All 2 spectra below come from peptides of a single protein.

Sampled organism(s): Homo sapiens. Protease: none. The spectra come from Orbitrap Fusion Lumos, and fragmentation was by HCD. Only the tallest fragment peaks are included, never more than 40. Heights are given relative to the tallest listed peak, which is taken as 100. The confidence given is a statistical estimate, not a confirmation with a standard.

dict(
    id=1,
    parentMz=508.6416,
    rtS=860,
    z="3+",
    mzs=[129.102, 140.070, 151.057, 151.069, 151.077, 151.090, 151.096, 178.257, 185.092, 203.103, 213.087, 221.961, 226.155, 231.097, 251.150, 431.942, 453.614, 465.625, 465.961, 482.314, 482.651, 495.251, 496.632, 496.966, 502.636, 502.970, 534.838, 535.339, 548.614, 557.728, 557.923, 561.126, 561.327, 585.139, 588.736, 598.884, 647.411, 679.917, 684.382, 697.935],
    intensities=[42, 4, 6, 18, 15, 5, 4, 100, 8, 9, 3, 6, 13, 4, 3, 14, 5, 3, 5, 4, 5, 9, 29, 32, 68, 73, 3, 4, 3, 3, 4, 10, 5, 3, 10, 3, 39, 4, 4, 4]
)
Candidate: ETPKKKKKRFSF, high, 99%
Annotated peaks:
m/z 684.382: y(5)
m/z 534.838: y(8)++
m/z 598.884: y(9)++
m/z 647.411: y(10)++
m/z 431.942: y(10)+++
m/z 697.935: y(11)++
m/z 465.625: y(11)+++
m/z 231.097: b(2)
m/z 679.917: b(11)++
m/z 213.087: b(2)-H2O
m/z 203.103: a(2)
m/z 502.636: p-H2O+++
m/z 502.970: p-NH3+++
m/z 465.961: y(11)+++ iso1

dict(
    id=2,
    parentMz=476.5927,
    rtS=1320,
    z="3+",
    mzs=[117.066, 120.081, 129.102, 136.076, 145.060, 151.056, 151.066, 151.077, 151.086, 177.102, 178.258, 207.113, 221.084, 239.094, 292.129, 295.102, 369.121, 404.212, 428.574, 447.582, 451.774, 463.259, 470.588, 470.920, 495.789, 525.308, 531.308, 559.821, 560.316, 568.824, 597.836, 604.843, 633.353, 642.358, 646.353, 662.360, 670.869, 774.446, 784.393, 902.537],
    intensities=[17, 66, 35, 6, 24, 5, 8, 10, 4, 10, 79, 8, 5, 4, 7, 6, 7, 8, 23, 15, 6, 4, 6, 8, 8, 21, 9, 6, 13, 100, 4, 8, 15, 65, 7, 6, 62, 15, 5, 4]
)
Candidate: SGFSFKKNKKEAG, high, 99%
Annotated peaks:
m/z 404.212: y(4)
m/z 646.353: y(6)
m/z 774.446: y(7)
m/z 902.537: y(8)
m/z 451.774: y(8)++
m/z 525.308: y(9)++
m/z 568.824: y(10)++
m/z 642.358: y(11)++
m/z 428.574: y(11)+++
m/z 670.869: y(12)++
m/z 447.582: y(12)+++
m/z 145.060: b(2)
m/z 292.129: b(3)
m/z 559.821: y(10)-H2O++
m/z 560.316: y(10)-NH3++
m/z 633.353: y(11)-H2O++
m/z 662.360: y(12)-NH3++
m/z 117.066: a(2)
m/z 470.588: p-H2O+++
m/z 470.920: p-NH3+++
m/z 120.081: immonium F

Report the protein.
Myristoylated alanine-rich C-kinase substrate (MARCKS, P29966).

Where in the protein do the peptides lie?
ETPKKKKKRFSF (149-160), SGFSFKKNKKEAG (167-179).

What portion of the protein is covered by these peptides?
The covered part amounts to 25 of 332 residues (8%).